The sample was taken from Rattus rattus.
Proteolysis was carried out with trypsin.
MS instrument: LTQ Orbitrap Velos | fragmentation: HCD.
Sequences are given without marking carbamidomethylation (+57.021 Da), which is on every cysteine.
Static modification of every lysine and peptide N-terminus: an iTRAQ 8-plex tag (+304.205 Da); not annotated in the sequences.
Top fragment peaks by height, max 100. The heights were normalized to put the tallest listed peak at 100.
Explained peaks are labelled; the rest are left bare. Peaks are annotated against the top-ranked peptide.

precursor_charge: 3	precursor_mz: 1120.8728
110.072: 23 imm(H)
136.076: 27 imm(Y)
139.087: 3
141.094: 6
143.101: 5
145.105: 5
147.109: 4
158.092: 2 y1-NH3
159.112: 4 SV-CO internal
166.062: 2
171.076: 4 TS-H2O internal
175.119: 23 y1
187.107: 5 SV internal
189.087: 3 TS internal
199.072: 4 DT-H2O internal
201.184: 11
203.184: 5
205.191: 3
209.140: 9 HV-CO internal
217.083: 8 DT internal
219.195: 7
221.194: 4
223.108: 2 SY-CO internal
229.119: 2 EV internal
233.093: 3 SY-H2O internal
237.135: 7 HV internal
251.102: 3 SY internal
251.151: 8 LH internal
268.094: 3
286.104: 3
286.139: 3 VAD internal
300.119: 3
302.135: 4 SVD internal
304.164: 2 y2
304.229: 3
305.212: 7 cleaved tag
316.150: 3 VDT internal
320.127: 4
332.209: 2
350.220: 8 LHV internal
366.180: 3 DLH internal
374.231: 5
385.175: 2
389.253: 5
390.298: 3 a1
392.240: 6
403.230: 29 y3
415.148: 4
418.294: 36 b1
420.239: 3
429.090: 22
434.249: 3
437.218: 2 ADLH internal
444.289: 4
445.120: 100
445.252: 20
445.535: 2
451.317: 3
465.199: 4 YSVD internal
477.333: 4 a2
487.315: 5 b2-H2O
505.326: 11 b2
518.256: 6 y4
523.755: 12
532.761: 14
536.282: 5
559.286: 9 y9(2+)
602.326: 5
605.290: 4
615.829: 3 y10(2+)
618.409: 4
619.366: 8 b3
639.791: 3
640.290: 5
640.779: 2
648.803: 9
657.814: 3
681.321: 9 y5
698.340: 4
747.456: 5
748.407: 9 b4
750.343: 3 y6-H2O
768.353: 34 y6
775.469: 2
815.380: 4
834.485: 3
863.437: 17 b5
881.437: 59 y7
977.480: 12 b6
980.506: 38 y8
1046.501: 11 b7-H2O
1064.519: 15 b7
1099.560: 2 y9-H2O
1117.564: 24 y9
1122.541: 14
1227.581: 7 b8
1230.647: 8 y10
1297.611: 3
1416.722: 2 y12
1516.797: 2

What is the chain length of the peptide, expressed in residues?
Number of residues: 27.

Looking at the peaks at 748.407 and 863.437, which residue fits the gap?
The match is aspartate (D): gap 115.030, residue mass 115.027.

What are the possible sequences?
LSNEDNSYSVDTSEVADLHVISYDVER 99%

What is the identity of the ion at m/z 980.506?
At m/z 980.506: y8, corresponding to the last 8 residues (VISYDVER), charge 1+.